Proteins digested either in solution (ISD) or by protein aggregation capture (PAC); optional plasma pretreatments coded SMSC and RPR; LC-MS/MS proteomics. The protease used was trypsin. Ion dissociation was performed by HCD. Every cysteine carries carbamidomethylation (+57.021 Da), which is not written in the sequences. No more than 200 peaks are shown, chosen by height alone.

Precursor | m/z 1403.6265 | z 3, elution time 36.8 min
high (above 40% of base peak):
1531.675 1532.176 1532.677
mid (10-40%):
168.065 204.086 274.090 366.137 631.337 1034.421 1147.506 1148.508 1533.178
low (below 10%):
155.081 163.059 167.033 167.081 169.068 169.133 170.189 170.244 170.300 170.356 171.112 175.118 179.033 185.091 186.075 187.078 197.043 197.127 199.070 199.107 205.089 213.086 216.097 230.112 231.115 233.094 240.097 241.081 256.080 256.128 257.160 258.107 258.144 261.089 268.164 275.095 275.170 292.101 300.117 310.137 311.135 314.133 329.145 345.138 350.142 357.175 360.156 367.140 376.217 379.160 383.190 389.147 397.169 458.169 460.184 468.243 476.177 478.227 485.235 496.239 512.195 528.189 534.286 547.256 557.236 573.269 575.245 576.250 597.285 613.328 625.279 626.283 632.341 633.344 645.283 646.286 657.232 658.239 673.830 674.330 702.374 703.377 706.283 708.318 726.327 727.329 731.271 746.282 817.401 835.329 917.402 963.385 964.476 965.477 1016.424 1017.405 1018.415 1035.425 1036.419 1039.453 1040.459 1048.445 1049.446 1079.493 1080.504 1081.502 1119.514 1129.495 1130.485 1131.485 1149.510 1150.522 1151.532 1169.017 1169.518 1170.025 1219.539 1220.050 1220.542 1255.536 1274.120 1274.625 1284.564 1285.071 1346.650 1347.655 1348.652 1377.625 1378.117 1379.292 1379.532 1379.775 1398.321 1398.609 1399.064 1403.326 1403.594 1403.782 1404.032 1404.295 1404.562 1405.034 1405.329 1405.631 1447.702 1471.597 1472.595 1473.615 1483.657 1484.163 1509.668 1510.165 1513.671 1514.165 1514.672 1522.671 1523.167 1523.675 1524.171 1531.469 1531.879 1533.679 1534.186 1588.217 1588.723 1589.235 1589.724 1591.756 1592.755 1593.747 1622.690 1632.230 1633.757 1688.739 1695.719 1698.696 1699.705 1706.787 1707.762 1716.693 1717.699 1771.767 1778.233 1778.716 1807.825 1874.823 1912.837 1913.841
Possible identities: {"SQEMVMEQAIPPDSVETPTDSETDGSTPVADFDAPGTTQK": "99%"}
Modifications: none
Precursor mass error: +0.1 ppm
Intensity explained: 65%
Backbone bonds with an ion: 24 of 39
Order taken from the database: S1-Q2, P11-E16, P18-E22, G25-S26, P28-A30, G36-T37, Q39-K40
Assignments: b2-NH3 = 199.070; b2 = 216.097; internal PGT = 256.128; y2-H2O = 257.160; y2-NH3 = 258.144; internal PVA = 268.164; y2 = 275.170; internal PDS = 300.117; internal PPD = 310.137; internal EQA-H2O = 311.135; internal PTD = 314.133; internal EQA = 329.145; b3 = 345.138; internal PGTT = 357.175; internal EMV = 360.156; y3 = 376.217; internal PVAD = 383.190; internal QEM = 389.147; internal PPDS = 397.169; b4-H2O = 458.169; internal MEQA = 460.184; b4 = 476.177; internal PGTTQ = 485.235; internal PPDSV = 496.239; y5 = 534.286; b5-H2O = 557.236; b5 = 575.245; b5 isotope = 576.250; y6-H2O = 613.328; internal PPDSVE = 625.279; internal PPDSVE isotope = 626.283; y6 = 631.337; y6 isotope = 632.341; y6 2nd isotope = 633.344; internal PVADFD = 645.283; internal PVADFD isotope = 646.286; y13 2+ = 673.830; y13 2+ isotope = 674.330; y7 = 702.374; y7 isotope = 703.377; b6 = 706.283; y8 = 817.401; b7 = 835.329; b8 = 963.385; y9 = 964.476; y9 isotope = 965.477; b9-NH3 = 1017.405; b9-NH3 isotope = 1018.415; b9 = 1034.421; b9 isotope = 1035.425; b9 2nd isotope = 1036.419; y10 = 1079.493; y10 isotope = 1080.504; y10 2nd isotope = 1081.502; a10 = 1119.514; b10-H2O = 1129.495; b10-NH3 = 1130.485; b10-NH3 isotope = 1131.485; b10 = 1147.506; b10 isotope = 1148.508; b10 2nd isotope = 1149.510; b10 3rd isotope = 1150.522; y23 2+ = 1169.017; y23 2+ isotope = 1169.518; y23 2+ 2nd isotope = 1170.025; y24 2+ = 1219.539; y24 2+ isotope = 1220.050; y24 2+ 2nd isotope = 1220.542; y13 = 1346.650; y13 isotope = 1347.655; y13 2nd isotope = 1348.652; y14 = 1447.702; y30-H2O 2+ = 1522.671; y30-H2O 2+ isotope = 1523.167; y30-H2O 2+ 2nd isotope = 1523.675; y30-H2O 2+ 3rd isotope = 1524.171; y30 2+ = 1531.675; y30 2+ isotope = 1532.176; y30 2+ 2nd isotope = 1532.677; y30 2+ 3rd isotope = 1533.178; y31 2+ = 1588.217; y31 2+ isotope = 1588.723; y31 2+ 2nd isotope = 1589.235; y31 2+ 3rd isotope = 1589.724; y16 = 1591.756; y16 isotope = 1592.755; y16 2nd isotope = 1593.747; y17 = 1706.787; b16 = 1771.767; y18 = 1807.825